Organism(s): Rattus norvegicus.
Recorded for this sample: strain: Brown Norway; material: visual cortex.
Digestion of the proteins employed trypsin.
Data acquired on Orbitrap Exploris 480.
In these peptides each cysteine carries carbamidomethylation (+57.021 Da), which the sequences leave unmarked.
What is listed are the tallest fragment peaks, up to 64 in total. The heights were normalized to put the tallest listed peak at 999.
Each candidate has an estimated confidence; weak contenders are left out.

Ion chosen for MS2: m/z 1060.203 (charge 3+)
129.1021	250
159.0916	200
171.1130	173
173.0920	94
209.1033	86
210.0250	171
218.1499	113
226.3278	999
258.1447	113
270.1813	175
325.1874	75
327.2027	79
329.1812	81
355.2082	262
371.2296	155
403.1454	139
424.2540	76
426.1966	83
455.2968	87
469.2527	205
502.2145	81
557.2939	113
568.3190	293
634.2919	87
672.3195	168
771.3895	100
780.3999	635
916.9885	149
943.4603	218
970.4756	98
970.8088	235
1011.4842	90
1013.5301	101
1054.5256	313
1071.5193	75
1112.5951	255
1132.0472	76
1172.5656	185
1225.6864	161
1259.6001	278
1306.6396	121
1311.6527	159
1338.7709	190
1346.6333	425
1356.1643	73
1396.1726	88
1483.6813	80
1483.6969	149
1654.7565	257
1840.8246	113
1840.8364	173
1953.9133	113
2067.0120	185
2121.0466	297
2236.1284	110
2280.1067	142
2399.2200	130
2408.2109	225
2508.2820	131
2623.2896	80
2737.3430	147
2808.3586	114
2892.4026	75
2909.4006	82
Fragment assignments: 129.1021 y(1)-H2O; 159.0916 imm. W; 171.1130 b(2); 173.0920 int. TA; 209.1033 int. HA; 218.1499 y(2); 258.1447 int. GVT; 270.1813 b(3); 327.2027 int. NVI; 329.1812 int. GVTA; 355.2082 y(3); 371.2296 b(4); 403.1454 int. TADD; 424.2540 b(5)-H2O; 426.1966 int. PDVN; 455.2968 int. KNVI; 469.2527 y(4); 557.2939 b(6); 568.3190 y(5); 634.2919 int. PDVNHA; 672.3195 b(7); 771.3895 b(8); 780.3999 y(7); 916.9885 b(17)++; 943.4603 y(8); 970.4756 y(26)+++; 970.8088 y(26)+++ M+1; 1013.5301 b(10); 1071.5193 y(9); 1112.5951 b(11); 1132.0472 y(20)-NH3++; 1172.5656 y(10); 1225.6864 b(12); 1259.6001 y(11); 1311.6527 y(23)++; 1338.7709 b(13); 1346.6333 y(12); 1396.1726 y(25)-NH3++; 1483.6969 y(13); 1654.7565 y(15); 1840.8364 y(16); 1953.9133 y(17); 2067.0120 y(18); 2236.1284 b(21); 2280.1067 y(20); 2399.2200 b(22); 2408.2109 y(21); 2737.3430 y(24); 2808.3586 y(25); 2892.4026 y(26)-NH3; 2909.4006 y(26)
Shortlist:
#1 LGVTADDVKNVIIWGNHSSTQYPDVNHAK - 0.99
Modifications: none; Formula: C140H216N40O45; Monoisotopic mass: 3177.5843 Da; Intensity explained: 76%; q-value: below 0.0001; Taxon: Rattus norvegicus; Observed mass: 3177.587 Da; Residues whose order the peaks leave open: L1-G2, G15-N16, P23-D24, A28-K29